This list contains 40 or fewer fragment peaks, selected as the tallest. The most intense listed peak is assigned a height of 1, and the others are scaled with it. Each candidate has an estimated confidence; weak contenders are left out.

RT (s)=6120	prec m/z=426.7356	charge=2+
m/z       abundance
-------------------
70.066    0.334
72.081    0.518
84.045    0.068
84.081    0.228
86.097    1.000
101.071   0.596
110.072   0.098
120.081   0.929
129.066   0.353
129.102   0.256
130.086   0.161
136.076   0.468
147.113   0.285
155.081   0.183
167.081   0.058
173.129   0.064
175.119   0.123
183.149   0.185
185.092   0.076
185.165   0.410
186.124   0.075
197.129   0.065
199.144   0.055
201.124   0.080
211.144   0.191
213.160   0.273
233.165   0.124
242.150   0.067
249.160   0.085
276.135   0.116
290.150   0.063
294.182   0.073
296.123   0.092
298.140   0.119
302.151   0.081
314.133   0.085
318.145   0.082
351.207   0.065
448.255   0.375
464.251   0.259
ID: GAFLP(+15.99)GFK (prob. 70%)
Neutral mass: 851.457 Da
Peak annotations: 147.113 y1, 294.182 y2, 351.207 y3, 464.251 y4, 129.066 b2, 276.135 b3, 129.102 y1-H2O, 130.086 y1-NH3, 101.071 a2, 318.145 P(+15.99)GF internal, 70.066 imm. P, 84.081 imm. K-NH3, 86.097 imm. L/I, 120.081 imm. F

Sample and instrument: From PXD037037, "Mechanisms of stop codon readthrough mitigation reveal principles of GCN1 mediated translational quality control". Species listed for the study: Caenorhabditis elegans and Homo sapiens. The protease here was trypsin. Fragment spectra were generated by HCD and measured on Q Exactive HF.